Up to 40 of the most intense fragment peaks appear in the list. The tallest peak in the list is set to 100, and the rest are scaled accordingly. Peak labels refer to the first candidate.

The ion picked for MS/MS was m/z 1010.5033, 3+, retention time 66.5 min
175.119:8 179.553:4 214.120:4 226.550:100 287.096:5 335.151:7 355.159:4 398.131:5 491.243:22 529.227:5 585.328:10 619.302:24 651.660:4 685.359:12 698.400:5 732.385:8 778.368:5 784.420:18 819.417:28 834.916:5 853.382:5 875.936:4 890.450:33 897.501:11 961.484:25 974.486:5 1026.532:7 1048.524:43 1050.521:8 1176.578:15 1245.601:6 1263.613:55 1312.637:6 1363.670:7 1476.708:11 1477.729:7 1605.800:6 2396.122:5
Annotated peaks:
y1 175.119
y2 335.151
y4 491.243
y5 619.302
y6 732.385
y7 819.417
y8 890.450
y9 961.484
y10 1048.524
y11 1176.578
y12 1263.613
y14 1476.708
b6 685.359
b7 784.420
b8 897.501
b9 1026.532
b12 1312.637
y12-H2O 1245.601
int. NV 214.120
int. GND 287.096
Leading candidate: AQKDELVLEGNDIQNVSQSAASIQGVC(cam)R (99%)
PTMs: carbamidomethylation on C27; Molecular formula: C124H209N39O47S; Calculated mass: 3028.4884 Da; Precursor error: -0.1 ppm; Share of listed intensity explained: 64%; Bond coverage: 17 of 27; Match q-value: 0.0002

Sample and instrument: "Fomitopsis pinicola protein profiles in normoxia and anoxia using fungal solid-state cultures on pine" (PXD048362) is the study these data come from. The biological source of the sample is Fomitopsis pinicola. The enzyme used for digestion was trypsin. Run on Orbitrap Exploris 480.